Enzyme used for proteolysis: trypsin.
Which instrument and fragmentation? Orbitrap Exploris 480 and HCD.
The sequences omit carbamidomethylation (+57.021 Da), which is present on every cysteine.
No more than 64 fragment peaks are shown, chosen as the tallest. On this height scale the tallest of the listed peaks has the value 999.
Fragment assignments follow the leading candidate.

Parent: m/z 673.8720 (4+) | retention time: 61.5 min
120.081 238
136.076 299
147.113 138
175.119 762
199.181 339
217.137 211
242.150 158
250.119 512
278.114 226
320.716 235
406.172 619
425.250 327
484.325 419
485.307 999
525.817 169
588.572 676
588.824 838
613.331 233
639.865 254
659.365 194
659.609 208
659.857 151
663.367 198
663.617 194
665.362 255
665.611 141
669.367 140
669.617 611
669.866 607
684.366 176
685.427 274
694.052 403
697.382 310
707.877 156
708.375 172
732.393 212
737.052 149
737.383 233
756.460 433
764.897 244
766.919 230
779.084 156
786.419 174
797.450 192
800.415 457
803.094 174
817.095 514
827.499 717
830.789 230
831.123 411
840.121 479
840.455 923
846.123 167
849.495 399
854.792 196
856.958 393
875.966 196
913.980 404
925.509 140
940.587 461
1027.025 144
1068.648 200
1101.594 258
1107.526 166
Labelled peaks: y1 175.119, y4 484.325, y5++ 320.716, y11++ 639.865, y12++ 697.382, y18+++ 694.052, y19+++ 732.393, y20++++ 588.572, b5 613.331, b6 684.366, b7 797.450, b8 925.509, b12++ 707.877, b13++ 764.897, b14++ 800.415, b15++ 856.958, b16++ 913.980, b18++ 1027.025, b19+++ 737.052, b22+++ 840.121, y7-NH3 849.495, y7-NH3++ 425.250, y13-NH3++ 766.919, y14-NH3++ 840.455, y15-NH3++ 875.966, a2 199.181, p-H2O++++ 669.367, p-NH3++++ 669.617, internal LQ 242.150, imm(F) 120.081, y20++++ 13C 588.824, p-NH3++++ 13C 669.866, b12++ 13C 708.375, b19+++ 13C 737.383
Likeliest peptide: LLDRDALQAFRDNALNPERPVLR
ID confidence: very high, 99%
Not ruled out: none in contention
Modified residues: none; Chemical formula: C117H194N38O35; Precursor error: +0.7 ppm; Share of listed intensity explained: 57%; Bond coverage: 15 of 22; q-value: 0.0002; Observed mass: 2691.459 Da; Residues whose order the peaks leave open: L1-D3, A9-R11, P17-E18, P20-L22